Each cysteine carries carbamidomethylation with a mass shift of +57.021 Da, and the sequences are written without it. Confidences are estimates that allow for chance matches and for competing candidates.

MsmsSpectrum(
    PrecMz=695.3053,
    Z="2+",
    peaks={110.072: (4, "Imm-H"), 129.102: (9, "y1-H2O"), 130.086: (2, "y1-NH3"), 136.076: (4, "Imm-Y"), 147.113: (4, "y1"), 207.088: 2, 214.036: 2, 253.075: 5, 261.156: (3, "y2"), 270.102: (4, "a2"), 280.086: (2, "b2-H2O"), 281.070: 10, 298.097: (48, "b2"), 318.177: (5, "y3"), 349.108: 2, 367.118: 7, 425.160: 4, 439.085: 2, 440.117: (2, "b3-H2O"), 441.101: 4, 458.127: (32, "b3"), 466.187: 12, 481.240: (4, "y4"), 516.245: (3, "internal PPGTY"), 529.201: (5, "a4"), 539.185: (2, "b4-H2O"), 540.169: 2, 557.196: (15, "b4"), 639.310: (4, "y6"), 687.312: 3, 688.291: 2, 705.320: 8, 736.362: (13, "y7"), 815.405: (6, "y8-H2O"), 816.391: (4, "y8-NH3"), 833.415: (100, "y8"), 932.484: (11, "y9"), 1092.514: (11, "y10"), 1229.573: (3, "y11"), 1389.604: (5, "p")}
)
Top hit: CHCVPPGTYGNK (confidence 99%)
Chemical formula: C58H88N18O18S2 | Monoisotopic mass: 1388.5965 Da | Precursor error: -0.4 ppm | Share of listed intensity explained: 83% | Precursor neutral mass: 1388.596 Da | Residues the ladder does not order: G7-T8

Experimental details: Sampled organism(s): Nicotiana benthamiana. Formaldehyde-fixed leaves; FANS then FAPS of CoilinA-GFP particles, ultracentrifugation; or TurboID biotin labelling with streptavidin enrichment. SDS-PAGE in-gel digestion, C18 StageTips; nanoLC-MS/MS on Exploris 480 (top20 HCD) or Q Exactive HF (top7). The sample: material: leaf; extract: streptavidin-enriched biotinylated proteins; treatment: biotin labelling; method: Q Exactive HF, top7; pooled peak list. For digestion, trypsin was used. Note that fragments of known charge are reported as if singly charged.